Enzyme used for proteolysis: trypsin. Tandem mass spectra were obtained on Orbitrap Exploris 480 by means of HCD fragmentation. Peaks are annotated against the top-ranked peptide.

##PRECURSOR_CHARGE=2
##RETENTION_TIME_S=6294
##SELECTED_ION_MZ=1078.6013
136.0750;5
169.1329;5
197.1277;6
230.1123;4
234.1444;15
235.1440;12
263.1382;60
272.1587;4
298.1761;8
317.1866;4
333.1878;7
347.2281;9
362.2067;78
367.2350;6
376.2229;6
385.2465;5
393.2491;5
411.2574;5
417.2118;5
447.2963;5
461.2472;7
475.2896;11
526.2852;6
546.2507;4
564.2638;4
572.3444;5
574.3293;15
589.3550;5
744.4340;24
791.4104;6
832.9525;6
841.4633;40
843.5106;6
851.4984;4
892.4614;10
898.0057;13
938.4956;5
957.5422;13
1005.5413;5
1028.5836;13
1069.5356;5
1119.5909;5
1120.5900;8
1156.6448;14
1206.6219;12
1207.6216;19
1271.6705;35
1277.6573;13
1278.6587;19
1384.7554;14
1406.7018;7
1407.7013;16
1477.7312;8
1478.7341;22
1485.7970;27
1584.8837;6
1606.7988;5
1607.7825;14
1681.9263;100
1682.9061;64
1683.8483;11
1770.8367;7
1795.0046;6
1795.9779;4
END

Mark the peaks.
{"136.0750": "immonium Y", "169.1329": "int(PV-CO)", "197.1277": "int(PV)", "235.1440": "a2", "263.1382": "b2", "298.1761": "int(PVT)", "333.1878": "y3", "362.2067": "b3", "376.2229": "int(YVL)", "411.2574": "int(LPVT)", "447.2963": "a4", "461.2472": "y4", "475.2896": "b4", "526.2852": "int(PVTID)", "572.3444": "b5", "574.3293": "y5", "744.4340": "y7", "832.9525": "y16-NH3^2+", "841.4633": "y16^2+", "843.5106": "y8", "898.0057": "y17^2+", "957.5422": "y9", "1028.5836": "y10", "1156.6448": "y11", "1271.6705": "y12", "1384.7554": "y13", "1485.7970": "y14", "1584.8837": "y15", "1681.9263": "y16", "1795.0046": "y17"}

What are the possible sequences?
VYVLPVTIDQANVGILQSAR, probability 0.99
Looks chimeric with: IGLTYEAEASNLTSDEIISK/2 at m/z 1077.55, with y2 234.1444, y3 347.2281, b4 385.2465, y5 589.3550, y7 791.4104, y8 892.4614, y9 1005.5413, y10 1119.5909, y11 1206.6219, y12 1277.6573, y13 1406.7018, y14 1477.7312